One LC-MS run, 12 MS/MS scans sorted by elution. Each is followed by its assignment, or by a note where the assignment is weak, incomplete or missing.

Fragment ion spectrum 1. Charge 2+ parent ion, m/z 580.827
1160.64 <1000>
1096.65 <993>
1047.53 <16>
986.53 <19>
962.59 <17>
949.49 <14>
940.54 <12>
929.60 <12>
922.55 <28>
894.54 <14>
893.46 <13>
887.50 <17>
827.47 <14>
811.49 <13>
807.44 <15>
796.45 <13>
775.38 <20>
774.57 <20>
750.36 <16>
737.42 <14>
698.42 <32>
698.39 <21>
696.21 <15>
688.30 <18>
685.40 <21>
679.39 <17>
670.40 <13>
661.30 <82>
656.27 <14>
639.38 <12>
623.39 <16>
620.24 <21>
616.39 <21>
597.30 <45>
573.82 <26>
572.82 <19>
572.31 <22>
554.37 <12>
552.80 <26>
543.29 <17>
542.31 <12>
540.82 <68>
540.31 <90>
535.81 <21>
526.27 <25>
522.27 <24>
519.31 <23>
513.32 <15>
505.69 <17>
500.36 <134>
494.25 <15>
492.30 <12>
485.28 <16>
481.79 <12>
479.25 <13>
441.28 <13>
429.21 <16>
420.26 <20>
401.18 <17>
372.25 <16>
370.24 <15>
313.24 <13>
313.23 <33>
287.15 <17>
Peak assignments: y4 500.36, b5 661.30, b8 986.53, y3-NH3 370.24, y6-CH4SO 698.42, y8-CH4SO 940.54, y8-NH3^2+ 494.25, b5-CH4SO 597.30, precursor-NH3^2+ 572.31, precursor 1160.64
Best hit: RIEM[Oxidation]DLLVR (prob. 90%)
Formula: C49H89N15O15S | Taxon: Caulobacter vibrioides

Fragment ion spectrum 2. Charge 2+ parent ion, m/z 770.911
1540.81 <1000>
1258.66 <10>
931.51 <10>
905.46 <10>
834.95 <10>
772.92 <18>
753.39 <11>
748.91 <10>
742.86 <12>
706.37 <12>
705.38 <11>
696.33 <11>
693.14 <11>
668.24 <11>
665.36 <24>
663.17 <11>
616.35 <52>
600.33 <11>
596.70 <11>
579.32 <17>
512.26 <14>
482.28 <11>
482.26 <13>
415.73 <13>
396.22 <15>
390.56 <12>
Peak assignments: y5 616.35, y7^2+ 415.73, y11 1258.66, y12^2+ 665.36, b4 396.22, y13-NH3^2+ 705.38, b6-NH3 579.32, precursor 1540.81
Best hit: NPALSIDVDRPTSR (prob. 90%)
Formula: C64H109N21O23 | Taxon: Caulobacter vibrioides

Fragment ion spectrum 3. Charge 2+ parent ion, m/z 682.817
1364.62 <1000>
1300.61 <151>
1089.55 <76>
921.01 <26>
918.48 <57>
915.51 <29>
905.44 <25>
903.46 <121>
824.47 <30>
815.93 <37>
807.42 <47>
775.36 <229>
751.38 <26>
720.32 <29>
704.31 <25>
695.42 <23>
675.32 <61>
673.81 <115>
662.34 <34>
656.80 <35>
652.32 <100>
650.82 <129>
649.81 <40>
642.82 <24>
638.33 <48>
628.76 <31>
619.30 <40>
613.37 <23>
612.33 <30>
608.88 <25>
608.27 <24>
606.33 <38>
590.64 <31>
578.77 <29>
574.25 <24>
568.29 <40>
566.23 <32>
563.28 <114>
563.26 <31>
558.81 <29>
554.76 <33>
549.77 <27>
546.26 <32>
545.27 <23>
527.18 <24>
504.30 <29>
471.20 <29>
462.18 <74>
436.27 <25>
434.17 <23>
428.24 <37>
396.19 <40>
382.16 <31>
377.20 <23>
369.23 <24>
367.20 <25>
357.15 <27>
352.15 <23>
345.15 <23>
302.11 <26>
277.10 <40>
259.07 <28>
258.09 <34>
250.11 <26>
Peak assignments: y3 377.20, y4 563.28, y6 775.36, y7 903.46, y8 1089.55, y8^2+ 545.27, b3 462.18, y4-NH3 546.26, b2-H2O 258.09, b2-NH3 259.07, precursor-CH4SO^2+ 650.82, precursor-H2O^2+ 673.81
Best hit: M[Oxidation]QWKPDWAMR (prob. 90%)
Formula: C61H89N17O15S2 | Taxon: Caulobacter vibrioides

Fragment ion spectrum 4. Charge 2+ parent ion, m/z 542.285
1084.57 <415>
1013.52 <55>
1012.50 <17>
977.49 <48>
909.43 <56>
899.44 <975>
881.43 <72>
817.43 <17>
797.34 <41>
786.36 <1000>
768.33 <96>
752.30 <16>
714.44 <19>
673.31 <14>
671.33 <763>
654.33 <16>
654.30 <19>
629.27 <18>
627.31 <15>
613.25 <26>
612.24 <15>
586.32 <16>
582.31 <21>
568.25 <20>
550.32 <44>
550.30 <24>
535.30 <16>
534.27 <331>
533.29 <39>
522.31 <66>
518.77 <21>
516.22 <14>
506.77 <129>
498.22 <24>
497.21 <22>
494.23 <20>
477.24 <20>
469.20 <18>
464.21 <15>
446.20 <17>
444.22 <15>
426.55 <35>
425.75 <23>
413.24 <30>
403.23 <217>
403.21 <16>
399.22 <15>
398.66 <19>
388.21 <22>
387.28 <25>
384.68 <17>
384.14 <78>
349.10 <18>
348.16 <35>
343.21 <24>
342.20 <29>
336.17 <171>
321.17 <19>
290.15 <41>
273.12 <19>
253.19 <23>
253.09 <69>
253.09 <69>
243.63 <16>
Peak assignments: y2 290.15, y3 403.23, y4 534.27, y5 671.33, y5^2+ 336.17, y6 786.36, y7 899.44, y8^2+ 506.77, b4 413.24, b5 550.30, y2-NH3 273.12, y5-NH3 654.30, y6-H2O^2+ 384.68, y7-H2O 881.43, a5 522.31, precursor-H2O^2+ 533.29, internal-DH 253.09
Best hit: ALIDHMLDR (prob. 99%)
Formula: C46H78N14O14S | Taxon: Caulobacter vibrioides

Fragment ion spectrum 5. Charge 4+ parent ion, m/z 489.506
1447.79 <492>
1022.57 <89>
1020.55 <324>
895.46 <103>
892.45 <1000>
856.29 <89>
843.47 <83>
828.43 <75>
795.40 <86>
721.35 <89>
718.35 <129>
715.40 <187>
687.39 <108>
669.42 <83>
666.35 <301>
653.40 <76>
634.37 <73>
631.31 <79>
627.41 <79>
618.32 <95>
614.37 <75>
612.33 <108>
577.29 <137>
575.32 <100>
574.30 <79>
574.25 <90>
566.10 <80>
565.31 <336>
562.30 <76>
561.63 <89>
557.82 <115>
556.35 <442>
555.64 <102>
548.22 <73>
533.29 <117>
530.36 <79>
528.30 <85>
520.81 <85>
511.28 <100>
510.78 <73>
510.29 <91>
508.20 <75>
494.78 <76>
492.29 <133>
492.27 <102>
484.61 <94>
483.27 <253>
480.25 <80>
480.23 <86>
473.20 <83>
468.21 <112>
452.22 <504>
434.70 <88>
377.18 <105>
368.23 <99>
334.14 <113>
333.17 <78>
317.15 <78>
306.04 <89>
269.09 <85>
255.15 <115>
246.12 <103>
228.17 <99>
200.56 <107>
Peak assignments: y3 452.22, y4 565.31, y5 666.35, y6 795.40, y7 892.45, y8 1020.55, y8^2+ 510.78, y12 1447.79, y12^3+ 483.27, y11-NH3^2+ 687.39, y12-H2O^2+ 715.40, internal-FGE 334.14
Best hit: SWSFGEIKKPETINYR (prob. 90%)
Formula: C90H135N23O26 | Taxon: Caulobacter vibrioides

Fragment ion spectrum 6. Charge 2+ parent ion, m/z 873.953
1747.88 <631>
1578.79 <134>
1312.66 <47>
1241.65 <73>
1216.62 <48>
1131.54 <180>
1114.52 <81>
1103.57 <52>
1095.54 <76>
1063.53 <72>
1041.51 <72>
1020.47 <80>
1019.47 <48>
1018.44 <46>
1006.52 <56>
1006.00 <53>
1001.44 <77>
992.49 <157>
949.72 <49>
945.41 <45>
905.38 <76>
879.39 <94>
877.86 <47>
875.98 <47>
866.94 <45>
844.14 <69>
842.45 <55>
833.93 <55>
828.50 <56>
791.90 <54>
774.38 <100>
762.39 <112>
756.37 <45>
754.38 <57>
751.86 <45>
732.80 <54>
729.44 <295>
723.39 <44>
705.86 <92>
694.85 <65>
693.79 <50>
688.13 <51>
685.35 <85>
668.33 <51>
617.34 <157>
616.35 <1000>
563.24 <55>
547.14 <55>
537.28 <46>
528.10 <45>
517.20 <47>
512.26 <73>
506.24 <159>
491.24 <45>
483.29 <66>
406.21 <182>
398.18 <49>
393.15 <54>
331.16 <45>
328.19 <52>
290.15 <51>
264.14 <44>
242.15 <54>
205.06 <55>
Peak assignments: y3 406.21, y5 616.35, y6 729.44, y7 828.50, y13 1241.65, y14^2+ 694.85, b5 506.24, b6 563.24, b12 1018.44, b13 1131.54, b12-NH3 1001.44, b13-NH3 1114.52
Best hit: LSGTM[Oxidation]GGGGNAVIPIMQK (prob. 90%)
Formula: C73H127N21O24S2 | Taxon: Caulobacter vibrioides

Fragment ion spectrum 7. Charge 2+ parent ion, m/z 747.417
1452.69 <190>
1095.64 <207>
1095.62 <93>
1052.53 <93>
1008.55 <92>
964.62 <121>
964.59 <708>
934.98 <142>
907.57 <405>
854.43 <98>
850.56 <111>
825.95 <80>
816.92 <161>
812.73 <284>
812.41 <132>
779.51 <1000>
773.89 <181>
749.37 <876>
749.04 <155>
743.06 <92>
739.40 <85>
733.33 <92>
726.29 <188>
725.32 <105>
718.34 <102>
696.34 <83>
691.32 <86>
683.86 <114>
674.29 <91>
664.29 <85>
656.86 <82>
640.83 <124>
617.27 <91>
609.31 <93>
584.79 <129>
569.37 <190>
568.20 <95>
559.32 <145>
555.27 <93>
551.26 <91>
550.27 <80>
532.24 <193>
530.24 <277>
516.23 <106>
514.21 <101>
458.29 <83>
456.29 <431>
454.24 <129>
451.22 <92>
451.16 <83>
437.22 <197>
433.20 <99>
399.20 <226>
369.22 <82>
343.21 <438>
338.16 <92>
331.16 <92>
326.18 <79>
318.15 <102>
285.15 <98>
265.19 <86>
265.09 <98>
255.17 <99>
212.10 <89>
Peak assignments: y3 343.21, y4 456.29, y5 569.37, y7 779.51, y8 850.56, y9 907.57, y10 964.59, y11 1095.64, b3 285.15, b4 399.20, b5 530.24, y3-NH3 326.18
Best hit: LNGNMGGAPILLPAR (prob. 99%)
Formula: C65H112N20O18S | Taxon: Caulobacter vibrioides

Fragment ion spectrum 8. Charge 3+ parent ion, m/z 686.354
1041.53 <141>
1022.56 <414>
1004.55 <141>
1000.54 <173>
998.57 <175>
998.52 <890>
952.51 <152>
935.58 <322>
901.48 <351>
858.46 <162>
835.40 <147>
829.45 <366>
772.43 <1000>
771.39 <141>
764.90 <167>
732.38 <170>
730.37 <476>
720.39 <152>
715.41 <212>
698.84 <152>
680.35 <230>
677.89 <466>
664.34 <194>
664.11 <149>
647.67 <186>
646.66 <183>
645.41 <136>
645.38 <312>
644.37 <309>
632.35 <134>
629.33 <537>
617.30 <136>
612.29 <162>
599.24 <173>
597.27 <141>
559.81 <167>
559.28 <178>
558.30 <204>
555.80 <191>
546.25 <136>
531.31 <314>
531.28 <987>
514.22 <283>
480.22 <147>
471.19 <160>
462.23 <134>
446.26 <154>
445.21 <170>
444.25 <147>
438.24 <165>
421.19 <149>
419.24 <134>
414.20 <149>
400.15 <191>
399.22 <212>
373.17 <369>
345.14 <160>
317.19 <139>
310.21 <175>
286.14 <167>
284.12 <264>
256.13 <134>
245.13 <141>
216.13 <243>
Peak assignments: y4 444.25, y5 531.28, y6 644.37, y7 715.41, y8 772.43, y9 901.48, y10 998.52, y13^2+ 664.34, b5 546.25, b7 730.37, b8 829.45, b10-H2O 1041.53, precursor-H2O^3+ 680.35, internal-PEG 284.12, internal-PFEA 445.21
Best hit: TPFEALAVETPEGAISATPR (prob. 99%)
Formula: C91H145N23O31 | Taxon: Caulobacter vibrioides

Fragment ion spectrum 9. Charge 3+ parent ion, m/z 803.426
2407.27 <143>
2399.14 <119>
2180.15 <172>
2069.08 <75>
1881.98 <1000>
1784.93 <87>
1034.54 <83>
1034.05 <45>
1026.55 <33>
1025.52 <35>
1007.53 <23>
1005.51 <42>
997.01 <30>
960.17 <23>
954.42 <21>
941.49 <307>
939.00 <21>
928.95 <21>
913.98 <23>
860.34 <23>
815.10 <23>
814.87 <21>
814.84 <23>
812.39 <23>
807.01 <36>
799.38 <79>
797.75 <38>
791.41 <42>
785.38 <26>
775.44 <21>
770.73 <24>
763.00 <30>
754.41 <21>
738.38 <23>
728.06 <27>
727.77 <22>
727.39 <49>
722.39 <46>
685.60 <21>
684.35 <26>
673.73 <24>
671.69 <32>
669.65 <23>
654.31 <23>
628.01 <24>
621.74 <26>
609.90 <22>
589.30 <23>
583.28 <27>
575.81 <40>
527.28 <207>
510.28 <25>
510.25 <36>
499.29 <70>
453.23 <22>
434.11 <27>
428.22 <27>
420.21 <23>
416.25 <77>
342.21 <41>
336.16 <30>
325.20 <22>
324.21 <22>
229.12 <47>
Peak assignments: y4 420.21, y5 583.28, y6 654.31, y17 1784.93, y18 1881.98, y18^2+ 941.49, y19^2+ 1005.51, y20^2+ 1034.05, y21 2180.15, b2 229.12, b3 342.21, b5 527.28, b8 738.38, y19-NH3^2+ 997.01, y20-NH3^2+ 1025.52, b5-NH3 510.25, b14-H2O^2+ 727.39, a5 499.29, precursor-NH3^3+ 797.75, internal-AYT 336.16
Best hit: VELGQPGGFYLRPGIGLAYTDGK (prob. 90%)
Formula: C111H170N28O32 | Taxon: Caulobacter vibrioides

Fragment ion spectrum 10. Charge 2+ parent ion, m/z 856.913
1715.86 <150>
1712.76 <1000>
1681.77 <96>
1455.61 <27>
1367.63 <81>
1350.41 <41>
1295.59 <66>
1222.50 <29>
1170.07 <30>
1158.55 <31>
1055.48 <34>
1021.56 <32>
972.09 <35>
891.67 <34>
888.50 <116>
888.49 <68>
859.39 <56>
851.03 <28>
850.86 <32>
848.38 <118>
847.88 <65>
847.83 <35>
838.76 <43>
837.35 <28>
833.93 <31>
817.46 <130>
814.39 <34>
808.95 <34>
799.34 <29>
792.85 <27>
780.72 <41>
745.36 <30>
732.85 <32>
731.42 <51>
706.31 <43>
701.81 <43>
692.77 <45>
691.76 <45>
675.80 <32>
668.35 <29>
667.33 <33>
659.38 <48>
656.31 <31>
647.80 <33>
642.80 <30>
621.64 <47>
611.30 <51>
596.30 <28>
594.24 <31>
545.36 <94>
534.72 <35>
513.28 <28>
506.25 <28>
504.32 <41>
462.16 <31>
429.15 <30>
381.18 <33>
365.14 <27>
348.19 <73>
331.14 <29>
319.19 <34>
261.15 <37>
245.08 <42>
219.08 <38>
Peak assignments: y5 659.38, y7 817.46, y8 888.49, y11^2+ 647.80, y13^2+ 732.85, b3 348.19
Best hit: TFVADC[Carbamidomethyl]MASANWLVK (prob. 90%)
Formula: C76H117N19O22S2 | Taxon: Caulobacter vibrioides

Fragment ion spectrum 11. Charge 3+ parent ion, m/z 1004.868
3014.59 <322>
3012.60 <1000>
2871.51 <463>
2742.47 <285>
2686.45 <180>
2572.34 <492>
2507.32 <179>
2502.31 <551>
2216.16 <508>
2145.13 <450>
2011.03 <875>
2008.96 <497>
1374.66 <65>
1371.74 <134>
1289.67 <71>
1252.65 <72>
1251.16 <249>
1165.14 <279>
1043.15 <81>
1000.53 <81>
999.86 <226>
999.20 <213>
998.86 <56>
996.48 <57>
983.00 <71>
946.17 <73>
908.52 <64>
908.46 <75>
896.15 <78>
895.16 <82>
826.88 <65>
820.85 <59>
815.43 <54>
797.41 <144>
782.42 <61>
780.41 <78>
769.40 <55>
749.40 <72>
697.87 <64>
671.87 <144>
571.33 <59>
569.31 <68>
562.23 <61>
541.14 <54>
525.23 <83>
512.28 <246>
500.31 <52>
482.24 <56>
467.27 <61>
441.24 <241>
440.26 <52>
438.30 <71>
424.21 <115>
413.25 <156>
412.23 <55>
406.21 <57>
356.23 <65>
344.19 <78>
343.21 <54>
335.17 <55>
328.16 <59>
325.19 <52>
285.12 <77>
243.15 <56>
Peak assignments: y6^2+ 344.19, y12^2+ 671.87, y15^2+ 815.43, y20 2145.13, y21 2216.16, y22^2+ 1165.14, y24^2+ 1251.16, y25 2572.34, y27 2742.47, y27^2+ 1371.74, b4 328.16, b5 441.24, b6 512.28, b7 569.31, b9 797.41, b5-NH3 424.21, b14-H2O 1252.65, a3 243.15, a5 413.25, precursor-H2O^3+ 998.86, precursor-NH3^3+ 999.20, precursor 3012.60
Best hit: AAQGLAGDLASTTLLATDKPVLM[Oxidation]APAMNVR (prob. 75%); or AAQGLAGDLASTTLLATDKPVLMAPAM[Oxidation]NVR (prob. 15%)
Taxon: Caulobacter vibrioides

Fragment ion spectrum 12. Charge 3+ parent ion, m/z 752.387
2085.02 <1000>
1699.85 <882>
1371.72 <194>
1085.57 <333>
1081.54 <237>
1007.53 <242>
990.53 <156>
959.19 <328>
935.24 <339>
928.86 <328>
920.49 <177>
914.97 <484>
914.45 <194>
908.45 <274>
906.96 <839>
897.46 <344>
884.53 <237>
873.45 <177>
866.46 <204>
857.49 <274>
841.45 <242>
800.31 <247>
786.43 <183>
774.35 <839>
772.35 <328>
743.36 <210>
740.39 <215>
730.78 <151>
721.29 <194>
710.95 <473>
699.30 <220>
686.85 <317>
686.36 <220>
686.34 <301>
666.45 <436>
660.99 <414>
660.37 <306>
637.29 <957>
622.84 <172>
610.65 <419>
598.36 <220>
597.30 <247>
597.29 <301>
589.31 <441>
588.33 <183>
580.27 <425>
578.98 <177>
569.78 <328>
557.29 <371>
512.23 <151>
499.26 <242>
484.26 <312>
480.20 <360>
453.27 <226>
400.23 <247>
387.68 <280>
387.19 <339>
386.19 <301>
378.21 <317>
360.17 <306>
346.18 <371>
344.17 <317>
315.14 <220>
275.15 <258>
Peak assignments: y4 580.27, y5 637.29, y6 774.35, y6^2+ 387.68, y9 1085.57, y15 1699.85, y16^2+ 914.45, y17^2+ 1007.53, y18 2085.02, y15-H2O^2+ 841.45, internal-ETVG 387.19
Best hit: AVAWQETVGLDVLVHGEFER (prob. 90%)
Formula: C102H155N27O31 | Taxon: Caulobacter vibrioides

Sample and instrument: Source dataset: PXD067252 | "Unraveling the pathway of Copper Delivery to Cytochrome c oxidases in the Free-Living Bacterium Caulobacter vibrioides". This one is from Caulobacter vibrioides NA1000. The sample: strain: NA1000; material: whole cells. Protein cleavage by trypsin. The mass spectrometer was timsTOF Pro.